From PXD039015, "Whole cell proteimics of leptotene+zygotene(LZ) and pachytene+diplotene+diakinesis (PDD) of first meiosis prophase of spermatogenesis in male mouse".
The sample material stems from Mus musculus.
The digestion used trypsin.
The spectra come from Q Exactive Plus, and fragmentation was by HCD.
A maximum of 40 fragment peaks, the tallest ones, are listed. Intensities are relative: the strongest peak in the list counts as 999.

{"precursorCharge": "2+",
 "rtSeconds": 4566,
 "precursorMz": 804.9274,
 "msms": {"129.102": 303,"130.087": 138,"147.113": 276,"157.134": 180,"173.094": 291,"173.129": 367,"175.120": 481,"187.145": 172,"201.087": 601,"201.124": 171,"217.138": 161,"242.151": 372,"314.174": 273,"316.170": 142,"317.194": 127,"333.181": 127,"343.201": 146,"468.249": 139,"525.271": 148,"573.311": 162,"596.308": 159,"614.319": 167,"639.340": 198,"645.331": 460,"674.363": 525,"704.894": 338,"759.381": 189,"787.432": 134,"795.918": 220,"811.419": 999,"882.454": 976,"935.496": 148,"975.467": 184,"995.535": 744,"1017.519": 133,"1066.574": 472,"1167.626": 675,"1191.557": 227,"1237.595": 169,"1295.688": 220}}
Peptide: AELQTALAHTQQAAR
Confidence: 0.99
Modifications: none
Formula: C67H113N23O23
Calculated monoisotopic mass: 1607.8380 Da
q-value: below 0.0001
Taxon: Mus musculus
Observed mass: 1607.840 Da
Peak identities: 173.09 (a2), 175.12 (y1), 201.09 (b2), 242.15 (int. LQ), 314.17 (b3), 317.19 (y3), 343.20 (int. LQT), 468.25 (b9++), 525.27 (b5-H2O), 573.31 (y5), 596.31 (b6-H2O), 614.32 (b6), 639.34 (y12-H2O++), 674.36 (y6), 704.89 (y13++), 795.92 (precursor-H2O++), 811.42 (y7), 882.45 (y8), 935.50 (b9), 995.54 (y9), 1066.57 (y10), 1167.63 (y11), 1295.69 (y12)